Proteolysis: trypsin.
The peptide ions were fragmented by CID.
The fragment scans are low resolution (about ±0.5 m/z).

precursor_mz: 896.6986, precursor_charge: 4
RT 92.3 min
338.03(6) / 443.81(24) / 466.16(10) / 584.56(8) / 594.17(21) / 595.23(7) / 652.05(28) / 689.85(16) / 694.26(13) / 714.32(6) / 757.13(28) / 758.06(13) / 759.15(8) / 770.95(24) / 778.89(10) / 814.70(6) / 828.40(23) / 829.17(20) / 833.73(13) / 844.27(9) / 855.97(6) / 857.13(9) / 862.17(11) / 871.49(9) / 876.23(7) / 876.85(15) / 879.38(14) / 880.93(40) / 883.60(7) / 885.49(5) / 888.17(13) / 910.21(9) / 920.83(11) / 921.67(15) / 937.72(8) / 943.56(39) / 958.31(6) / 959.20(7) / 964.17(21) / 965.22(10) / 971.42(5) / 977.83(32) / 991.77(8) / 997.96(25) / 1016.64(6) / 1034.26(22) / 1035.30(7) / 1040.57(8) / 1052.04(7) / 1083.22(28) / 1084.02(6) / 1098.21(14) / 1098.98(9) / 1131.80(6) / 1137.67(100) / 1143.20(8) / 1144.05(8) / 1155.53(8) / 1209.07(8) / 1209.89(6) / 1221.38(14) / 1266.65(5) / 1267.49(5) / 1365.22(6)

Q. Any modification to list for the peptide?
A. Yes. Modification(s): a TMT 6/10/11-plex tag on the N-terminus and a TMT 6/10/11-plex tag on K4.

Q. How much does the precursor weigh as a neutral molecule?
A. The neutral mass is 3582.765 Da, from (m/z − 1.00728) × 4.

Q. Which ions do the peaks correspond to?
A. {"y(2)": 338.03, "y(3)": 466.16, "y(4)": 594.17, "y(5)": 757.13, "y(7)": 971.42, "y(19)(2+)": 1143.20, "b(4)(2+)": 443.81, "b(6)": 1040.57, "b(10)(2+)": 714.32, "b(11)(2+)": 778.89, "b(12)(2+)": 828.40, "b(13)(2+)": 857.13, "b(14)(2+)": 920.83, "b(15)(2+)": 977.83, "b(16)(2+)": 1034.26, "b(17)(2+)": 1098.21, "b(18)(2+)": 1155.53, "b(19)(2+)": 1221.38, "y(4) M+1": 595.23, "y(5) M+1": 758.06}

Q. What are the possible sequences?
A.
#1 (tmt)-SDPK(tmt)PGGTTQEVGQLLQDMGDDVYQQYR	confident